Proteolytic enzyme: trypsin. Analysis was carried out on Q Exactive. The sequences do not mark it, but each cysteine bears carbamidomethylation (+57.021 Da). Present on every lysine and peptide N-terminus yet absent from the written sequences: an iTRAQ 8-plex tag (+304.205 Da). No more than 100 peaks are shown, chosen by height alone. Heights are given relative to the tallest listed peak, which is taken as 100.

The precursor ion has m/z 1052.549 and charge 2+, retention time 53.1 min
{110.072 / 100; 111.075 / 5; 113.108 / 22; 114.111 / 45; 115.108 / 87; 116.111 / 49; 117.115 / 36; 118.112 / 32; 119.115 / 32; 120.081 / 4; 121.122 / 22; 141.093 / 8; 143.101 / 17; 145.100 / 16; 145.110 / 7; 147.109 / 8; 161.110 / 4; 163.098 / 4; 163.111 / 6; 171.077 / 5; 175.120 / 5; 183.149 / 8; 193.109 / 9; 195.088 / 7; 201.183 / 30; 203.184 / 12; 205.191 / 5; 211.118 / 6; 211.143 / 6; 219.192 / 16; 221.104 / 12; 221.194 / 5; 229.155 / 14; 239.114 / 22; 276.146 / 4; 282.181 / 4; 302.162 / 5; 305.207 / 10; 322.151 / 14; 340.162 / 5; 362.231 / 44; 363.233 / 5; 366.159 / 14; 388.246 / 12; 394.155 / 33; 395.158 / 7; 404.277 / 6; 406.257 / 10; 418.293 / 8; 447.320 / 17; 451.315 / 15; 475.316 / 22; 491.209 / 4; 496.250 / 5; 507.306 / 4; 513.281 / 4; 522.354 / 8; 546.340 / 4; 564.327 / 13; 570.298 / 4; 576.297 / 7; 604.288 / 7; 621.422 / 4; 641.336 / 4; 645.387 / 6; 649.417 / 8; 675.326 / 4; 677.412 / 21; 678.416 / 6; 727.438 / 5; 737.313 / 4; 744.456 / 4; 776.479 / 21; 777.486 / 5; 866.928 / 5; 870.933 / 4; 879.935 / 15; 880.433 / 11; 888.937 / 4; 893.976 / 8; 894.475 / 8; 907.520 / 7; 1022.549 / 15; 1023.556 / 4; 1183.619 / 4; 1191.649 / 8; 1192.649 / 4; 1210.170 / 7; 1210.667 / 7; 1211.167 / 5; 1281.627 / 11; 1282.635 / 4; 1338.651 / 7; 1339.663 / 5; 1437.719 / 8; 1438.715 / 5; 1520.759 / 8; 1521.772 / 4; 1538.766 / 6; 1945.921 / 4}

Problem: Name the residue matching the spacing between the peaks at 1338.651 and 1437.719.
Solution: The peaks are 99.068 apart, matching valine (V) with residue mass 99.068.

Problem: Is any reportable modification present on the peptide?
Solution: No, there is none to report.

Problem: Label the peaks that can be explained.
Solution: 229.155 -> y2 | 406.257 -> b1 | 507.306 -> b2 | 564.327 -> b3 | 677.412 -> b4 | 776.479 -> b5 | 907.520 -> b6 | 1022.549 -> b7 | 1281.627 -> b10 | 1338.651 -> b11 | 1437.719 -> b12 | 1538.766 -> b13 | 888.937 -> b15++ | 211.143 -> y2-H2O | 1520.759 -> b13-H2O | 879.935 -> b15-H2O++ | 649.417 -> a4 | 322.151 -> int THT-H2O | 340.162 -> int THT | 110.072 -> imm(H) | 113.108 -> reporter | 114.111 -> reporter | 115.108 -> reporter | 116.111 -> reporter | 117.115 -> reporter | 118.112 -> reporter | 119.115 -> reporter | 121.122 -> reporter | 111.075 -> imm(H) isotope | 678.416 -> b4 isotope | 777.486 -> b5 isotope | 880.433 -> b15-H2O++ isotope | 1023.556 -> b7 isotope | 1282.635 -> b10 isotope | 1339.663 -> b11 isotope | 1438.715 -> b12 isotope | 1521.772 -> b13-H2O isotope

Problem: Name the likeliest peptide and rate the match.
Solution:
  TTGIVMDSGDGVTHTVPI (99%)

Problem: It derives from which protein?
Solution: Actin, cytoplasmic 2 (ACTG1, P63261), residues 148 to 165; it is shared, with other genes numbering 5.